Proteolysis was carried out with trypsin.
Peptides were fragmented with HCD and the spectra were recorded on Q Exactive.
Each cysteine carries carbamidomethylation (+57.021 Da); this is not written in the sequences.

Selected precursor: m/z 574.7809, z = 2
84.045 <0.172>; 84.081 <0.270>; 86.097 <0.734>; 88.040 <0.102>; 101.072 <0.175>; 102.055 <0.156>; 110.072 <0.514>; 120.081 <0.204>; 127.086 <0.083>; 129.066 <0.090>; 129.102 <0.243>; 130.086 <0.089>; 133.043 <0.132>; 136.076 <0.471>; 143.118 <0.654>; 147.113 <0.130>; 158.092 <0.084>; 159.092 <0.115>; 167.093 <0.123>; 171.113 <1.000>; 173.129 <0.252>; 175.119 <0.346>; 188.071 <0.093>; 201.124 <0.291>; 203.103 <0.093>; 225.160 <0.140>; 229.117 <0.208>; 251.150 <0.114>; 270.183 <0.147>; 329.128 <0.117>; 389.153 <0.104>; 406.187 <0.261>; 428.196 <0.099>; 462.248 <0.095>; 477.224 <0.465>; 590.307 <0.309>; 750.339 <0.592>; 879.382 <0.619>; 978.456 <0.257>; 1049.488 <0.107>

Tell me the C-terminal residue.
That is arginine (R).

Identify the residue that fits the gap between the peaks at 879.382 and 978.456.
A gap of 99.074 fits valine (V), residue mass 99.068.

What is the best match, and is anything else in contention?
  VAVECLAACR (confidence 0.99)

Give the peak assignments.
y1 175.119, y3 406.187, y4 477.224, y5 590.307, y6 750.339, y7 879.382, y8 978.456, y9 1049.488, b2 171.113, b3 270.183, y1-NH3 158.092, a2 143.118, internal VE-CO 201.124, internal VE 229.117, imm E-H2O 84.045, imm L/I 86.097, imm E 102.055, imm C(cam) 133.043

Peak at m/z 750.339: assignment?
Assignment for m/z 750.339: y6, i.e. the last 6 residues (CLAACR), charge 1+.

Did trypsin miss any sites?
No site was missed.

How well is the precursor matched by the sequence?
Calculation gives m/z 574.7812, hence an error of -0.5 ppm.

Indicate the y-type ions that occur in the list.
y1, y3, y4, y5, y6, y7, y8 and y9.